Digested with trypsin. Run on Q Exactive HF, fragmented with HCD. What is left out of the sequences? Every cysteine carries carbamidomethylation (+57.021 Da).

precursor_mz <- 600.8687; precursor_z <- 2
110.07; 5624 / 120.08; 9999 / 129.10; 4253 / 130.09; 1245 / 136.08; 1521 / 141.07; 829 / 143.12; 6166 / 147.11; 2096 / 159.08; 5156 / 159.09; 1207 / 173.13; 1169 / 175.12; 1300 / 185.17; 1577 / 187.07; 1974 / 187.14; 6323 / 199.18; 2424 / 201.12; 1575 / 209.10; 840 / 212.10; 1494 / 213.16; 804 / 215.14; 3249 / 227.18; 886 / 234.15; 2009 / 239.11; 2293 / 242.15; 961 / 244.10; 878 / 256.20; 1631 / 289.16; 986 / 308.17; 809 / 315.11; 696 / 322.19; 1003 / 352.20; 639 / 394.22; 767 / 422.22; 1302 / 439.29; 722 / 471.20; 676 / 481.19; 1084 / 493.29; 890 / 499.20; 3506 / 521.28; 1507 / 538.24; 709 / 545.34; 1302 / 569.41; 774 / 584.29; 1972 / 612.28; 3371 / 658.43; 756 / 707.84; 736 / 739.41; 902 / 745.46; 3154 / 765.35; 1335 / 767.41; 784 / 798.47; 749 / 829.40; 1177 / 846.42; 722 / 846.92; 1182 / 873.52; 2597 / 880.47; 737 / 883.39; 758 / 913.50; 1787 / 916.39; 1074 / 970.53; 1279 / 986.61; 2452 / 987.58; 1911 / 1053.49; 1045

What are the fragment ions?
ion	m/z
y1 +R	175.12
y5	545.34
y6 +I	658.43
y7 +S	745.46
y8 +Q	873.52
y9 +I	986.61
b2 +TI	215.14
a2	187.14

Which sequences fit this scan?
TIIQSILISGR
Confidence: confident, 99%